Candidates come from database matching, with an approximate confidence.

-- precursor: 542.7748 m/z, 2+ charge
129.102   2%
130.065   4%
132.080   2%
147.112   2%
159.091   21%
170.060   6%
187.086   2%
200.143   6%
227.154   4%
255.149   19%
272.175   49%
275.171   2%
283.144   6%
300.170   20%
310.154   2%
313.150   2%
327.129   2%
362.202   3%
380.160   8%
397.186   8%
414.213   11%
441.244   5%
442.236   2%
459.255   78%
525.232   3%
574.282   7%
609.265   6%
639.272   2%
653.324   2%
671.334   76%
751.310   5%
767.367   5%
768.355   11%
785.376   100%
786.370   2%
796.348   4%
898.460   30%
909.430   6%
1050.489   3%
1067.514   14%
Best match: WLNPDPSQK
P(correct): 99%
Mods: none; Molecular formula: C49H73N13O15; Mass error: +0.1 ppm; Backbone bonds with an ion: 8 of 8; Protein: Osteopontin (SPP1, P10451); Protein positions: 43-51; Neutral mass: 1083.535 Da; Order not fixed by the main ion series: none
Peak annotations:
129.102   2% "y(1)-H2O"
130.065   4% "unknown"
132.080   2% "unknown"
147.112   2% "y(1)"
159.091   21% "W immonium"
170.060   6% "unknown"
187.086   2% "unknown"
200.143   6% "unknown"
227.154   4% "unknown"
255.149   19% "unknown"
272.175   49% "a(2)"
275.171   2% "y(2)"
283.144   6% "unknown"
300.170   20% "b(2)"
310.154   2% "unknown"
313.150   2% "internal PSQ"
327.129   2% "internal NPD"
362.202   3% "y(3)"
380.160   8% "unknown"
397.186   8% "b(3)-NH3"
414.213   11% "b(3)"
441.244   5% "y(4)-H2O"
442.236   2% "unknown"
459.255   78% "y(4)"
525.232   3% "internal PDPSQ"
574.282   7% "y(5)"
609.265   6% "b(5)-NH3"
639.272   2% "unknown"
653.324   2% "y(6)-H2O"
671.334   76% "y(6)"
751.310   5% "unknown"
767.367   5% "y(7)-H2O"
768.355   11% "y(7)-NH3"
785.376   100% "y(7)"
786.370   2% "unknown"
796.348   4% "unknown"
898.460   30% "y(8)"
909.430   6% "unknown"
1050.489   3% "unknown"
1067.514   14% "unknown"

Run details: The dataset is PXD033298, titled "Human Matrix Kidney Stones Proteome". Taxon: Homo sapiens. Recorded for this sample: material: kidney matrix stone; clinical group: nephrolithiasis; extract: guanidine HCl/EDTA protein extract, tryptic digest. The proteins underwent trypsin digestion. Instrument = Orbitrap Fusion.